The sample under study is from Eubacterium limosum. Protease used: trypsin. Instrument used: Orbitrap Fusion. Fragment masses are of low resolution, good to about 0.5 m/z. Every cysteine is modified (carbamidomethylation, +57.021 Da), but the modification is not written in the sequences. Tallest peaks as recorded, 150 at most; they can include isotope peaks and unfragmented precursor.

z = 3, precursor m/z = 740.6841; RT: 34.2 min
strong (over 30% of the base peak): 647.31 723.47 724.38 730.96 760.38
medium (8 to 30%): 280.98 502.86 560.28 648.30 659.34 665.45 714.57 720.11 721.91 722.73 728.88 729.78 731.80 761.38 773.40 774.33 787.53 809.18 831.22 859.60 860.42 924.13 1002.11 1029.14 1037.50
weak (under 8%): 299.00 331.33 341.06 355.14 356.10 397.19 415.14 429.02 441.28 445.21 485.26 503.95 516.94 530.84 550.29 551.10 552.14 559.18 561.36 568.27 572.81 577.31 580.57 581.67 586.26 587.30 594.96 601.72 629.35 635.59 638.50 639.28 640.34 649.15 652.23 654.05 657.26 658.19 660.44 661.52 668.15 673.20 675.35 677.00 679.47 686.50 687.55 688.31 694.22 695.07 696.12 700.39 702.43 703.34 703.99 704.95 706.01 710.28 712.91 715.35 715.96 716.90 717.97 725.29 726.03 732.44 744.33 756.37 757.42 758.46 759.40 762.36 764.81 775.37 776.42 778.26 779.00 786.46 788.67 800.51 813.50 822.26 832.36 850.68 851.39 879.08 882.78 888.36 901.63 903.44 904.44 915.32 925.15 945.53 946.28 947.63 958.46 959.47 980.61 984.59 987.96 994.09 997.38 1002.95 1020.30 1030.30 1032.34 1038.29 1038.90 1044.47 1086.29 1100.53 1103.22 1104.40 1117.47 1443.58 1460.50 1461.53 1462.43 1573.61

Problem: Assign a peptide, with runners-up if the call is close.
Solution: EMLETAVEEAGDNAISDNLAK - near certain, 99%

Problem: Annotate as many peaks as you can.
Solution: 445.21: y(4) | 560.28: y(5) | 647.31: y(6) | 760.38: y(7) | 1117.47: y(11) | 659.34: y(13) 2+ | 723.47: y(14) 2+ | 773.40: y(15) 2+ | 809.18: y(16) 2+ | 859.60: y(17) 2+ | 924.13: y(18) 2+ | 675.35: b(6) | 774.33: b(7) | 903.44: b(8) | 1032.34: b(9) | 1460.50: b(14) | 730.96: b(14) 2+ | 1573.61: b(15) | 787.53: b(15) 2+ | 831.22: b(16) 2+ | 1002.11: b(19) 2+ | 657.26: b(6)-H2O | 756.37: b(7)-H2O | 721.91: b(14)-H2O 2+ | 561.36: y(5) 13C | 648.30: y(6) 13C | 757.42: b(7)-H2O 13C | 761.38: y(7) 13C | 775.37: b(7) 13C | 1461.53: b(14) 13C

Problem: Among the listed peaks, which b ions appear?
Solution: b6, b7, b8, b9, b14, b15, b16 and b19.

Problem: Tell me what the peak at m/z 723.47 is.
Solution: Ion y(14) 2+ is the peak at m/z 723.47: the last 14 residues (EEAGDNAISDNLAK), charge 2+.

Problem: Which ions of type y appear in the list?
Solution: y4, y5, y6, y7, y11, y13, y14, y15, y16, y17 and y18.